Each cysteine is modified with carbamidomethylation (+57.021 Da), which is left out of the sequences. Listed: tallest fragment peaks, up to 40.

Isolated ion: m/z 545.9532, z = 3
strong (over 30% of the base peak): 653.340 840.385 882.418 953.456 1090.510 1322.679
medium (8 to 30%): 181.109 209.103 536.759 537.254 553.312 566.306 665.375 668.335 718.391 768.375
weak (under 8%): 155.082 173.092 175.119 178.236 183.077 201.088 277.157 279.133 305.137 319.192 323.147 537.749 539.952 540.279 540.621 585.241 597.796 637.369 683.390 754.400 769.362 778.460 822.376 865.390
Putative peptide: EAINRVIGDDSYRK, probability 90%
PTMs: none
Molecular formula: C69H114N22O24
Calculated mass: 1634.8376 Da
Precursor error: +0.1 ppm
Bond coverage: 6 of 13
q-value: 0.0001
Measured neutral mass: 1634.838 Da
Order not fixed by the main ion series: E1-A2, N4-V6, G8-D9, S11-K14
Labelled peaks: 173.092 (a(2)) | 183.077 (b(2)-H2O) | 201.088 (b(2)) | 277.157 (y(4)^2) | 539.952 (parent-H2O^3) | 540.279 (parent-NH3^3) | 553.312 (y(4)) | 566.306 (b(5)-H2O) | 653.340 (y(11)-NH3^2) | 665.375 (b(6)-H2O) | 668.335 (y(5)) | 683.390 (b(6)) | 718.391 (y(12)^2) | 778.460 (b(7)-H2O) | 822.376 (y(7)-H2O) | 840.385 (y(7)) | 953.456 (y(8)) | 1322.679 (y(11))

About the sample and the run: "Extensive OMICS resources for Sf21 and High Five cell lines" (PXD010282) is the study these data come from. Species listed for the study: Spodoptera frugiperda and Trichoplusia ni. Recorded for this sample: strain: High Five; material: cells; extract: tryptic peptides, high pH reversed-phase prefractionated; method: MaxQuant Andromeda peak list, HCD FTMS. Proteins were digested with trypsin. Fragment peaks have been charge-reduced to 1+ wherever their charge could be determined.